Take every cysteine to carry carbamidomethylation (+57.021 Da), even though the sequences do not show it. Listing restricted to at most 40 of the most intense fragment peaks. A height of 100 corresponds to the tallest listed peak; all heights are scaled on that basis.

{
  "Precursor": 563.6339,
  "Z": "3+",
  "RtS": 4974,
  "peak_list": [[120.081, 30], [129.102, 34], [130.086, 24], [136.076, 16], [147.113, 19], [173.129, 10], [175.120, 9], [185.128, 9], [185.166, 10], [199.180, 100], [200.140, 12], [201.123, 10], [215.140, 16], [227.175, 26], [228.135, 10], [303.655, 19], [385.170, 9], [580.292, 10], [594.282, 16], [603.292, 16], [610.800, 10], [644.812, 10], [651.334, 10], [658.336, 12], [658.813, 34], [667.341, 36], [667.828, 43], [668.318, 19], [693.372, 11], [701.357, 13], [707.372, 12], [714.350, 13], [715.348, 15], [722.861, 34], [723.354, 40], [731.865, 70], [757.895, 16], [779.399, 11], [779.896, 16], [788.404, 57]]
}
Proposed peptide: no reliable match

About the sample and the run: Species: Streptococcus mutans serotype C. Streptococcus mutans wild type and deletion mutants of sortase A and the 4'-phosphopantetheinyl transferase Sfp were compared. These runs are the proteomes of cytoplasmic membrane preparations from each strain. The design tests how the gene deletions change the membrane proteome. The sample: material: cytoplasmic membrane; medium: Terleckyj defined medium; genotype: wild type. The peptides come from proteins digested with trypsin. Instrument used: Q Exactive HF.